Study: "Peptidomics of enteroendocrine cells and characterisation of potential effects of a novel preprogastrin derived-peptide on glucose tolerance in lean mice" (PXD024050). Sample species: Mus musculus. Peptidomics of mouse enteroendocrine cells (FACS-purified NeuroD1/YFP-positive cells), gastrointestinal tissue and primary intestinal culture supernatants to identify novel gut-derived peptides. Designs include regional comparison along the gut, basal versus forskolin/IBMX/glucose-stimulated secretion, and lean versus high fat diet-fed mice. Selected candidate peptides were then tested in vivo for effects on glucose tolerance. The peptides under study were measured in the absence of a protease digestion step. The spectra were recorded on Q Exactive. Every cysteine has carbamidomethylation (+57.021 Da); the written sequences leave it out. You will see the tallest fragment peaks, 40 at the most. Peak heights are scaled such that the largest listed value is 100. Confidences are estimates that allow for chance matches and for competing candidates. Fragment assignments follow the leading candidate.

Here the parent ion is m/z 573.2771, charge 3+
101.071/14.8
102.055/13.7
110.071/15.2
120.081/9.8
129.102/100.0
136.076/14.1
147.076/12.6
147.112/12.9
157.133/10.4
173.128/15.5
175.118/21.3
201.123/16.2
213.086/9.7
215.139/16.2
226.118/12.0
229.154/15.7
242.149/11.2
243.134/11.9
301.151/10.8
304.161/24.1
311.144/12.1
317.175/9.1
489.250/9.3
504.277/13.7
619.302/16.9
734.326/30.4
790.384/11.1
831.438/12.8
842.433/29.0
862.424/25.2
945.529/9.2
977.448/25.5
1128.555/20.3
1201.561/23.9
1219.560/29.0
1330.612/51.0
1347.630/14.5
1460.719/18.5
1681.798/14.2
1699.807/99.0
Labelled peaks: 175.118: y1 +R | 504.277: y4 +ESL | 619.302: y5 +D | 734.326: y6 +D | 862.424: y7 +K | 977.448: y8 +D | 1219.560: y10 +EL | 1347.630: y11 +Q | 1460.719: y12 +I | 301.151: y5-H2O²⁺ | 1201.561: y10-H2O | 1330.612: y11-NH3 | 101.071: a1 | 102.055: imm E
Leading candidate: QEIQELDKDDESLR, 0.99
Mods: none | Precursor error: -4.2 ppm | Explained intensity: 37% | Backbone bonds with an ion: 9 of 13 | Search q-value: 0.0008 | Protein's organism: Mus musculus | Observed mass: 1716.809 Da | Residues whose order the peaks leave open: Q1-E2, E5-L6, E11-L13